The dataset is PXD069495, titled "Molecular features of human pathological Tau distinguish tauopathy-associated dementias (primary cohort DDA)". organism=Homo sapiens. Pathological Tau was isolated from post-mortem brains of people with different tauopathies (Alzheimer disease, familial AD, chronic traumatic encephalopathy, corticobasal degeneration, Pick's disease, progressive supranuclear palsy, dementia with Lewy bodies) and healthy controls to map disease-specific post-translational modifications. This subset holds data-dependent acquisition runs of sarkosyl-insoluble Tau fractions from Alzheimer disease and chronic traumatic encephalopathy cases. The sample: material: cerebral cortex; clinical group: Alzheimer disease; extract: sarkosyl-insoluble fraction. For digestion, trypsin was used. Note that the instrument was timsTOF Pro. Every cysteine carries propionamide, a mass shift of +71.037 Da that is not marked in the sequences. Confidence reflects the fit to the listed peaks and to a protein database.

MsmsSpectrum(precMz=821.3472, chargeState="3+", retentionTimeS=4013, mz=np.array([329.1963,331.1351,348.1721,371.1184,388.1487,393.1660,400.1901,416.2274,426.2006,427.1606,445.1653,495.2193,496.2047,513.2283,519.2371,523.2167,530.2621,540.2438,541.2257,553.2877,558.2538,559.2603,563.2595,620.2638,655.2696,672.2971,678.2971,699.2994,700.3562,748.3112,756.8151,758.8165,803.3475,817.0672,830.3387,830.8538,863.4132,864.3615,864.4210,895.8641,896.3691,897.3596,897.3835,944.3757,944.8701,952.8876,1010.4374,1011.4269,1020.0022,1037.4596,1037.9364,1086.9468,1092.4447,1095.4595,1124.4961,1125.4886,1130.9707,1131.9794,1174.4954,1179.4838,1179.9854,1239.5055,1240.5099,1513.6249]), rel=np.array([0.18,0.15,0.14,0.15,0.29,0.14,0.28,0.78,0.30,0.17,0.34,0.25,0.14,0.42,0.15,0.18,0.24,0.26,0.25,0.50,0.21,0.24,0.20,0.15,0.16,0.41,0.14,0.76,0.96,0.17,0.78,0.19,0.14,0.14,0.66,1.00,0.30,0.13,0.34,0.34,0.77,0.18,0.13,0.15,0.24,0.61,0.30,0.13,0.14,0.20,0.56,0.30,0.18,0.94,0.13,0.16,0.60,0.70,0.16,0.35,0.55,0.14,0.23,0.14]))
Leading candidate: NSADGLNMFDGTDSCYFHSGPR
How sure: very high
PTMs: only the fixed ones
Molecular formula: C103H148N30O37S2
Error: +5.5 ppm
Bond coverage: 18 of 21
From protein: 1,4-alpha-glucan-branching enzyme (GBE1, Q04446)
Location: 295-316
Species: Homo sapiens
Observed mass: 2461.020 Da
Order taken from the database: G11-T12, G20-R22
Peak labels: {"700.3562": "y6+", "1095.4595": "y19++", "416.2274": "y4+", "756.8151": "y13++", "699.2994": "y12++", "830.3387": "y14++", "952.8876": "y16++", "1130.9707": "y20++", "1037.9364": "y18++", "553.2877": "y5+", "672.2971": "b7+", "895.8641": "y15++", "445.1653": "b5+", "1086.9468": "y19-NH3++", "863.4132": "y7+", "388.1487": "b4+", "540.2438": "b6-H2O+", "541.2257": "b6-NH3+", "530.2621": "a6+", "944.8701": "y16-NH3++ iso1", "558.2538": "b6+", "1037.4596": "y8+", "329.1963": "y3+", "748.3112": "y13-NH3++", "427.1606": "b5-H2O+", "1174.4954": "y21++", "655.2696": "b7-NH3+", "371.1184": "b4-NH3+", "944.3757": "y16-NH3++", "519.2371": "y8++", "620.2638": "y10++", "803.3475": "b8+", "1239.5055": "y10+", "1124.4961": "y9+"}